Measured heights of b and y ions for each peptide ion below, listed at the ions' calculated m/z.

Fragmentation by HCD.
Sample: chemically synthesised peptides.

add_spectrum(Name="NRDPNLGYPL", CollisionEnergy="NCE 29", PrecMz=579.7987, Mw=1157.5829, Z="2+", ions=[
    (229.155, 100, "y2"),
    (271.151, 1, "b2"),
    (384.193, 2, "b7²⁺"),
    (386.178, 3, "b3"),
    (392.218, 3, "y3"),
    (465.725, 1, "b8²⁺"),
    (597.274, 3, "b5"),
    (710.358, 4, "b6"),
    (767.379, 22, "b7"),
    (930.443, 78, "b8")
])

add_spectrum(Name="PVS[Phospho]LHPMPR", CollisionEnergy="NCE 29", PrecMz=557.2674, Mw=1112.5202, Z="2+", ions=[
    (175.119, 9, "y1"),
    (197.128, 8, "b2"),
    (272.172, 16, "y2"),
    (319.166, 4, "y5²⁺"),
    (364.127, 6, "b3"),
    (459.207, 11, "y7²⁺"),
    (500.265, 100, "y4"),
    (614.270, 10, "b5"),
    (637.324, 42, "y5"),
    (750.408, 9, "y6"),
    (917.406, 6, "y7")
])

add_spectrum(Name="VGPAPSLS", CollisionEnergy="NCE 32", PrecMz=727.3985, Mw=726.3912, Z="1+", ions=[
    (157.097, 3, "b2"),
    (219.134, 10, "y2"),
    (254.150, 23, "b3"),
    (306.166, 3, "y3"),
    (325.187, 15, "b4"),
    (403.219, 100, "y4"),
    (422.240, 4, "b5"),
    (474.256, 4, "y5"),
    (509.272, 3, "b6"),
    (571.309, 13, "y6"),
    (622.356, 9, "b7"),
    (628.330, 6, "y7")
])

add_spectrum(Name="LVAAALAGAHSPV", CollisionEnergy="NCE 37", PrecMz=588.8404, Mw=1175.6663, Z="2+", ions=[
    (213.160, 100, "b2"),
    (215.139, 26, "y2"),
    (284.197, 50, "b3"),
    (302.171, 11, "y3"),
    (355.234, 16, "b4"),
    (426.271, 10, "b5"),
    (439.230, 19, "y4"),
    (510.267, 3, "y5"),
    (539.355, 2, "b6"),
    (567.289, 10, "y6"),
    (638.326, 14, "y7"),
    (751.410, 11, "y8"),
    (822.447, 6, "y9"),
    (893.484, 5, "y10"),
    (964.521, 11, "y11")
])

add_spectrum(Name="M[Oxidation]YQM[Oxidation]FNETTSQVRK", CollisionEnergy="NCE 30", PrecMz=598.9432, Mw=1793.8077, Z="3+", ions=[
    (147.113, 31, "y1"),
    (303.214, 7, "y2"),
    (309.190, 21, "y5²⁺"),
    (311.106, 21, "b2"),
    (359.714, 21, "y6²⁺"),
    (402.282, 17, "y3"),
    (410.238, 24, "y7²⁺"),
    (439.165, 28, "b3"),
    (474.759, 7, "y8²⁺"),
    (530.341, 24, "y4"),
    (531.781, 24, "y9²⁺"),
    (586.200, 21, "b4"),
    (605.315, 52, "y10²⁺"),
    (617.373, 86, "y5"),
    (678.832, 62, "y11²⁺"),
    (718.421, 100, "y6"),
    (742.862, 45, "y12²⁺"),
    (819.468, 72, "y7"),
    (948.511, 31, "y8"),
    (1062.554, 7, "y9"),
    (1209.622, 10, "y10")
])

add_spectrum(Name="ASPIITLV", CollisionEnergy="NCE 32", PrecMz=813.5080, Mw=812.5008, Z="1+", ions=[
    (159.076, 2, "b2"),
    (231.170, 16, "y2"),
    (256.129, 27, "b3"),
    (332.218, 3, "y3"),
    (369.213, 100, "b4"),
    (445.302, 7, "y4"),
    (482.297, 37, "b5"),
    (583.345, 31, "b6"),
    (655.439, 15, "y6"),
    (696.429, 7, "b7")
])

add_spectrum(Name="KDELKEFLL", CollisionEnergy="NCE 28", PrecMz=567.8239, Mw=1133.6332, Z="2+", ions=[
    (132.102, 30, "y1"),
    (244.129, 23, "b2"),
    (245.186, 47, "y2"),
    (372.200, 4, "b6²⁺"),
    (373.172, 18, "b3"),
    (392.254, 3, "y3"),
    (445.735, 34, "b7²⁺"),
    (486.256, 44, "b4"),
    (502.277, 100, "b8²⁺"),
    (521.297, 4, "y4"),
    (614.351, 33, "b5"),
    (649.392, 19, "y5"),
    (743.393, 26, "b6"),
    (762.476, 14, "y6"),
    (890.462, 58, "b7"),
    (891.519, 33, "y7"),
    (1003.546, 34, "b8"),
    (1006.546, 66, "y8")
])